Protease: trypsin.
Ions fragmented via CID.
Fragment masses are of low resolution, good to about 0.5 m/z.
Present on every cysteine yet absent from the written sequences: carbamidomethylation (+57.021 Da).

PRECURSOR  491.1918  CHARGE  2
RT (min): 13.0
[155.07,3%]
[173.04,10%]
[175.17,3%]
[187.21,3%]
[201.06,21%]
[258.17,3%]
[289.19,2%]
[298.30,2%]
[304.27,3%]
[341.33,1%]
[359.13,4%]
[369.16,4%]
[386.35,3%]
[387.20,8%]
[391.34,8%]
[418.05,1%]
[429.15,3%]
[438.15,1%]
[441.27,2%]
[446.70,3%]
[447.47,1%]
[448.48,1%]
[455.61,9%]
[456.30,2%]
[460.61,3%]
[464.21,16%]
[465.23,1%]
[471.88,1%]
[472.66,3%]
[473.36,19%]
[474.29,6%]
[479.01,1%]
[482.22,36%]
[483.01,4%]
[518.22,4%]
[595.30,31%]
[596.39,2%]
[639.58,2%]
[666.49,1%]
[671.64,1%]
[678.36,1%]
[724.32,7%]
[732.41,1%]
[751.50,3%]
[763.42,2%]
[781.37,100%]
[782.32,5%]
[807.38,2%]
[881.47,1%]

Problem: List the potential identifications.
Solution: AEGEMCER
Estimated confidence: 0.99

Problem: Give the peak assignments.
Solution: y6 (781.37); p-H2O^2+ (482.22); y4 (595.30); b2 (201.06); y3 (464.21); a2 (173.04); y7^2+ (455.61); y6^2+ (391.34); b4 (387.20); y5 (724.32); y6 isotope (782.32); b5 (518.22); a4 (359.13); b4-H2O (369.16); y1 (175.17); y2 (304.27); y7-H2O^2+ (446.70); b3 (258.17); y6-H2O (763.42); b7 (807.38); y4 isotope (596.39); y3 isotope (465.23)

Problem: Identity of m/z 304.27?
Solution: Identity of m/z 304.27: y2 - the last 2 residues (ER), charge 1+.

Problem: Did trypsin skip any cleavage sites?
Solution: None.

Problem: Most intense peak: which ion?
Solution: What appears at m/z 781.37 is y6, namely the last 6 residues (GEMCER), charge 1+.

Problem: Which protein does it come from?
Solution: Isoleucine--tRNA ligase (ileS, Q45477), residues 883 to 890.